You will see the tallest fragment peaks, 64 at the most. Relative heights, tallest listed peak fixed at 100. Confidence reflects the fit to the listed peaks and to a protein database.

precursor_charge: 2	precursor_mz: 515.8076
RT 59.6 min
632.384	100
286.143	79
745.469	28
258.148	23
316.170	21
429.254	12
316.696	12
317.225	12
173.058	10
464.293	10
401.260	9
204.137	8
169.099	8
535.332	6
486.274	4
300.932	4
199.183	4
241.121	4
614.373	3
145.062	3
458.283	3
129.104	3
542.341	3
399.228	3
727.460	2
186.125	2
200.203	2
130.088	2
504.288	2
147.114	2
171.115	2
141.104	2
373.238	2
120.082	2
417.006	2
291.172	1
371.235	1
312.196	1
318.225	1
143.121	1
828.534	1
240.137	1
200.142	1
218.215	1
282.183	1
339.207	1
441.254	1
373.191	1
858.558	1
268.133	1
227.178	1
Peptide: DGLLPAFLGK, 99%
Modified residues: none
Formula: C49H79N11O13
Calculated mass: 1029.5859 Da
Backbone bonds with an ion: 8 of 9
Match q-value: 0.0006
Protein match: Amino acid permease (KII88_07015, A0AB35G0R5)
Organism: Leuconostoc gelidum
Measured neutral mass: 1029.601 Da
Assigned peaks: 632.384: y6, 286.143: b3, 745.469: y7, 258.148: a3, 316.170: internal PAF, 429.254: internal LPAF, 316.696: y6++, 317.225: y3, 173.058: b2, 464.293: y4, 204.137: y2, 169.099: internal PA, 535.332: y5, 486.274: internal PAFLG, 199.183: internal LL-CO, 145.062: a2, 129.104: y1-H2O, 399.228: b4, 186.125: y2-H2O, 130.088: y1-NH3, 147.114: y1, 171.115: internal GL, 141.104: internal PA-CO, 373.238: y7++, 120.082: immonium F, 371.235: a4, 143.121: internal GL-CO, 282.183: internal LPA, 858.558: y8, 268.133: b3-H2O, 227.178: internal LL

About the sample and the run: Peptides were produced with trypsin as the protease. Instrument: Q Exactive HF-X; fragmentation: HCD.